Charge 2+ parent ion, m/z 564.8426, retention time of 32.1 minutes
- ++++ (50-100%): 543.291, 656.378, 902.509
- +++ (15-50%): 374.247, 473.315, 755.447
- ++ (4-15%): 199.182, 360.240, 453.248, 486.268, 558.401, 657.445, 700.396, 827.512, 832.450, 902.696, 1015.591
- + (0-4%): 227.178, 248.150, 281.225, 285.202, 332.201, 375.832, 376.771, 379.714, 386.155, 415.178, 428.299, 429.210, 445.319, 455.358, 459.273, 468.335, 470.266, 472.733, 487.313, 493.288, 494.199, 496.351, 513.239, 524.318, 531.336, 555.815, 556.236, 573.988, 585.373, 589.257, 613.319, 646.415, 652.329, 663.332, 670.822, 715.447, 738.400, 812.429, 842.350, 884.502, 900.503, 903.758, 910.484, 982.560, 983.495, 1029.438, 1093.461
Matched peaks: 332.201: y4; 486.268: y6; 543.291: y7; 656.378: y8; 755.447: y9; 902.509: y10; 1015.591: y11; 227.178: b2; 374.247: b3; 473.315: b4; 982.560: b11; 199.182: a2; 445.319: a4
Best candidate: ILFVLGGPGAGK, 0.99
PTMs: none; Calculated mass: 1127.6703 Da; Error: +0.3 ppm; Share of listed intensity explained: 69%; Backbone bonds with an ion: 8 of 11; From protein: UMP-CMP kinase (AM587_10010446, W2NY88); Species: Phytophthora nicotianae; Residues the ladder does not order: G7-P8, G9-G11

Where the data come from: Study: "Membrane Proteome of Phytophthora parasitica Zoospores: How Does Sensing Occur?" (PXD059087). Sample origin: Phytophthora nicotianae. Proteolytic enzyme: trypsin. The peptides were measured on timsTOF Pro.